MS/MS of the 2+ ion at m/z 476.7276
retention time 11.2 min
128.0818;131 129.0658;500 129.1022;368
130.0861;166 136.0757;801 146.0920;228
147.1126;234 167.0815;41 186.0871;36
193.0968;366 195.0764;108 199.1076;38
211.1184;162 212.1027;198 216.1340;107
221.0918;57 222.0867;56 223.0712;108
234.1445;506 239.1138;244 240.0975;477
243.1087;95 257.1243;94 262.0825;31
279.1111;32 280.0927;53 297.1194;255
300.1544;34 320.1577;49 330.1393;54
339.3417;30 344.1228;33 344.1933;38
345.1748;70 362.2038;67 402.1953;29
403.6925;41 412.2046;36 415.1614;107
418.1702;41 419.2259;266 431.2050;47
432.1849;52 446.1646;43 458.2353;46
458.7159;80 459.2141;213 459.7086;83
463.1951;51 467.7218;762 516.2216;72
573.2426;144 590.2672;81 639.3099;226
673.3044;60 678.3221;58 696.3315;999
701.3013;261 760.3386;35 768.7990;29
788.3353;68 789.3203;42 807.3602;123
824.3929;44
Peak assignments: y1 +K = 147.1126 | y2 +S = 234.1445 | y3 +Q = 362.2038 | y4 +G = 419.2259 | y6 +YG = 639.3099 | y6^2 = 320.1577 | y7 +G = 696.3315 | y8 +Q = 824.3929 | b2 +QQ = 257.1243 | y1-H2O = 129.1022 | y1-NH3 = 130.0861 | y2-H2O = 216.1340 | y3-H2O = 344.1933 | y3-NH3 = 345.1748 | y4-NH3 = 402.1953 | y5-H2O = 458.2353 | y7-H2O = 678.3221 | y8-NH3 = 807.3602 | y8-H2O^2 = 403.6925 | b2-H2O = 239.1138 | b2-NH3 = 240.0975 | b3-NH3 = 297.1194 | b5-H2O = 516.2216 | b6-H2O = 573.2426 | b7-H2O = 701.3013 | b8-H2O = 788.3353 | b8-NH3 = 789.3203 | precursor-H2O^2 = 467.7218 | internal QG = 186.0871 | internal GY-CO = 193.0968 | internal GY = 221.0918 | internal GGQ = 243.1087 | internal GGQS = 330.1393 | immonium Y = 136.0757
Leading candidate: QQGYGGQSK (confidence 0.98)
Calculated mass: 951.4410 Da
Error: -0.4 ppm
Share of listed intensity explained: 73%
Protein match: 60S ribosomal protein L44 (LOC113497181, A0A7E5VVU2)
Residues: 45-53
Taxon: Trichoplusia ni

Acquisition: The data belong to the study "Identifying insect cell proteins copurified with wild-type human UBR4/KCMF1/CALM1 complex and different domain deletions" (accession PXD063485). Origin (species): Trichoplusia ni. The digesting enzyme was trypsin. Spectra were acquired by HCD fragmentation; the instrument was Orbitrap Exploris 480.